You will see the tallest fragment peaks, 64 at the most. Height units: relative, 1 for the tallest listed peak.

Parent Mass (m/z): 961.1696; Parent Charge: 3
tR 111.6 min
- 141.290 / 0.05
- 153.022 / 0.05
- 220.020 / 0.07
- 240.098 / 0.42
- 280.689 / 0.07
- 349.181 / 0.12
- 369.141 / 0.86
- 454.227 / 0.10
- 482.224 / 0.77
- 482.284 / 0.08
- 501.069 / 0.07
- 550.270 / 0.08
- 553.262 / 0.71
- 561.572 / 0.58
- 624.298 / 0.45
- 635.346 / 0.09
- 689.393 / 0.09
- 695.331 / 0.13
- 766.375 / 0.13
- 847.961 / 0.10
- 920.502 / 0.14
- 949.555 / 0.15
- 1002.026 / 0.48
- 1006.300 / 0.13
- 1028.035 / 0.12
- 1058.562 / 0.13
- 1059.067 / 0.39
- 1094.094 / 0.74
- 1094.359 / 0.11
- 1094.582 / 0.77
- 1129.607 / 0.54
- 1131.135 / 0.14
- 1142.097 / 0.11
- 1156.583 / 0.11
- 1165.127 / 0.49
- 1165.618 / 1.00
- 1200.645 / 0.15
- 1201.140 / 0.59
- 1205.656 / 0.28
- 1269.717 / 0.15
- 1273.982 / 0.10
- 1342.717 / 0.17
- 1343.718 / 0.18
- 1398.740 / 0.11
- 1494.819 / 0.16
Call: (pyro)-QQELAAAALYQQLQHQQFLQLVSSR (0.99)
Modified residues: cyclisation to pyroglutamate on the N-terminus
Chemical formula: C128H201N37O39
Intensity explained: 59%
Bonds covered: 14 of 24
Organism: Homo sapiens
Measured neutral mass: 2880.487 Da
Assigned peaks: [(240.098, "b2"), (349.181, "y3"), (369.141, "b3"), (454.227, "a4"), (482.224, "b4"), (553.262, "b5"), (624.298, "b6"), (689.393, "y6"), (695.331, "b7"), (766.375, "b8"), (847.961, "y14-NH3 2+"), (920.502, "y15 2+"), (949.555, "y8"), (1002.026, "y16 2+"), (1058.562, "y17 2+"), (1094.094, "y18 2+"), (1129.607, "y19 2+"), (1165.127, "y20 2+"), (1200.645, "y21 2+"), (1205.656, "y10"), (1342.717, "y11"), (1343.718, "y11 13C")]

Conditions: This one is from Homo sapiens. Conditions of this sample: strain: NB4; material: cells; medium: RPMI-1640; method: label-free nanoLC-MS/MS, Q Exactive, Top10 HCD. The protease here was trypsin. Fragmentation by HCD.